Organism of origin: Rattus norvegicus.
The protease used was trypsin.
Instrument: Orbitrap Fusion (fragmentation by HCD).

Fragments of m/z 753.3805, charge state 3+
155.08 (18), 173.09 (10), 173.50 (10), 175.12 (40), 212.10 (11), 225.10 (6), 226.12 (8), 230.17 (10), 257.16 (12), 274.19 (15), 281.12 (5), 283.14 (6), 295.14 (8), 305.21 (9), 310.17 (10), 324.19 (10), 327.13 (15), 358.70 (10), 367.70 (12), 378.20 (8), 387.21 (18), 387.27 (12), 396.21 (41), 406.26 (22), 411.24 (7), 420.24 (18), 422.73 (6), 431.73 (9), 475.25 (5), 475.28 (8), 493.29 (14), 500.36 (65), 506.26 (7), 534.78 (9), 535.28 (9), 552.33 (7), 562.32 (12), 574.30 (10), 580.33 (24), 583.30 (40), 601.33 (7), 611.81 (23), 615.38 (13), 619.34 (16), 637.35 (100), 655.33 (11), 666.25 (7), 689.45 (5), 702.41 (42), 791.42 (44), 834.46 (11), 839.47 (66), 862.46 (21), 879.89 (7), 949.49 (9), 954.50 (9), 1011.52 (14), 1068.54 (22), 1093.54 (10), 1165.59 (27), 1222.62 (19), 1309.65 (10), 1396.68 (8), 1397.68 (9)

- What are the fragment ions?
  175.12 y1 +R, 274.19 y2 +V, 387.27 y3 +I, 500.36 y4 +L, 615.38 y5 +D, 702.41 y6 +S, 839.47 y7 +H, 420.24 y7^2, 954.50 y8 +D, 1011.52 y9 +G, 506.26 y9^2, 1068.54 y10 +G, 534.78 y10^2, 1165.59 y11 +P, 583.30 y11^2, 1222.62 y12 +G, 611.81 y12^2, 1309.65 y13 +S, 655.33 y13^2, 1396.68 y14 +S, 406.26 b1 +(+304.21)-T, 493.29 b2 +S, 580.33 b3 +S, 637.35 b4 +G, 791.42 b6 +PG, 862.46 b7 +A, 949.49 b8 +S, 1093.54 b10 +SG, 879.89 b17^2, 257.16 y2-NH3, 411.24 y7-H2O^2, 574.30 y11-H2O^2, 475.28 b2-H2O, 562.32 b3-H2O, 619.34 b4-H2O, 552.33 a3, 834.46 a7, 155.08 internal-GP, 212.10 internal-GPG, 225.10 internal-HS, 226.12 internal-PGA, 283.14 internal-GPGA, 327.13 internal-PGGD, 305.21 intact tag, 535.28 y10^2 iso1, 1397.68 y14 iso1

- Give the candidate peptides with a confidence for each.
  {"(+304.21)-TSSGPGASSGPGGDHSDLIVR": "firm"}

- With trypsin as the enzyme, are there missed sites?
  Missed cleavages: none.

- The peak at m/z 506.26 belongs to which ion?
  What appears at m/z 506.26 is y9^2, namely the last 9 residues (GDHSDLIVR), charge 2+.

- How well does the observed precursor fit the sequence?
  The calculated value is m/z 753.3826, and the resulting error is -2.8 ppm.

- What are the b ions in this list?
  b1, b2, b3, b4, b6, b7, b8, b10 and b17.